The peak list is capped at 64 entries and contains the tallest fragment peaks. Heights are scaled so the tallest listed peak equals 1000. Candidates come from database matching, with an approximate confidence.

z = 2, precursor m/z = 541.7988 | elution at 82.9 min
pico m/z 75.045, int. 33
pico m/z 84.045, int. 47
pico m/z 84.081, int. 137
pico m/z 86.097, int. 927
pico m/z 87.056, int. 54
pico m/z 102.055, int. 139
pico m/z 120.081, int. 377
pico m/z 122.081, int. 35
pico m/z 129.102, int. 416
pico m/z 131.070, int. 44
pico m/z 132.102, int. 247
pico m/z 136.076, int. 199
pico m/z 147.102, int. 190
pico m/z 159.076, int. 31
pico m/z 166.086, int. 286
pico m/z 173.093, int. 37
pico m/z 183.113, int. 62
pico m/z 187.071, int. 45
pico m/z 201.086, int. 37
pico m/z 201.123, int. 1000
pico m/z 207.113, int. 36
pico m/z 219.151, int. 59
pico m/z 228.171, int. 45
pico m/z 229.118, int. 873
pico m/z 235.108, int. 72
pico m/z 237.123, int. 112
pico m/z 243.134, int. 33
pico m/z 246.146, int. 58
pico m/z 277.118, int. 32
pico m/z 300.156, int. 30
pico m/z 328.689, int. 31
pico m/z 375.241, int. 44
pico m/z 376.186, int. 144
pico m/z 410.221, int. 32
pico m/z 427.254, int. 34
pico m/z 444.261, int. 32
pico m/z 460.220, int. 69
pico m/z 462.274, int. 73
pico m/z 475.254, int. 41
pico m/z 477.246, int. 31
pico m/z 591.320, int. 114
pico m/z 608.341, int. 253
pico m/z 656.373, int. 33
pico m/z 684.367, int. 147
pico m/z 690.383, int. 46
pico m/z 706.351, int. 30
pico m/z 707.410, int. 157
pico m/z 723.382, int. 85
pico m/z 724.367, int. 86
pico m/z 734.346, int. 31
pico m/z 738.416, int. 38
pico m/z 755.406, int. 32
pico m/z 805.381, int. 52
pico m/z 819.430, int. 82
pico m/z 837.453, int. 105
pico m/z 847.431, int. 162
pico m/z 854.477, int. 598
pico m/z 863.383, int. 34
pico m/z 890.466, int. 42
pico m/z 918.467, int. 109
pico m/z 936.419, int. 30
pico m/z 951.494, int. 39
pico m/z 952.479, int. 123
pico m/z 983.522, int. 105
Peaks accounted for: 132.10 = y1 | 246.15 = y2 | 608.34 = y5 | 707.41 = y6 | 854.48 = y7 | 983.52 = y8 | 229.12 = b2 | 376.19 = b3 | 475.25 = b4 | 690.38 = b6 | 837.45 = b7 | 951.49 = b8 | 591.32 = y5-NH3 | 410.22 = b7-H2O++ | 201.12 = a2 | 207.11 = internal SF-CO | 228.17 = internal VK | 235.11 = internal SF | 277.12 = internal EF | 375.24 = internal FVK | 462.27 = internal FVKS | 477.25 = internal KSFN | 84.05 = E-H2O immonium | 84.08 = K-NH3 immonium | 86.10 = L/I immonium | 87.06 = N immonium | 102.06 = E immonium | 120.08 = F immonium
Suggested sequence: VEFVKSFNL (99%)
Mods: none
Chemical formula: C52H79N11O14
Monoisotopic mass: 1081.5808 Da
Precursor mass error: +2.1 ppm
Intensity explained: 67%
Bonds covered: 7 of 8
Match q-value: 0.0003
Protein: Histone deacetylase 1 (HDAC1, Q13547)
Position in protein: 285-293
Observed mass: 1081.583 Da
Order not fixed by the main ion series: K5-S6

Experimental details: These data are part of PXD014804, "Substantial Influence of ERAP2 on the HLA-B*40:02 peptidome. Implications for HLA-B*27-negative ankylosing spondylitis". Biological source: Homo sapiens. Recorded for this sample: strain: HMy2.C1R transfected with HLA-B*40:02; material: B lymphoblastoid cells; extract: HLA class I-bound peptides (W6/32 immunoaffinity, acid elution). No protease was used to prepare these peptides. Data were collected with HCD fragmentation on Q Exactive.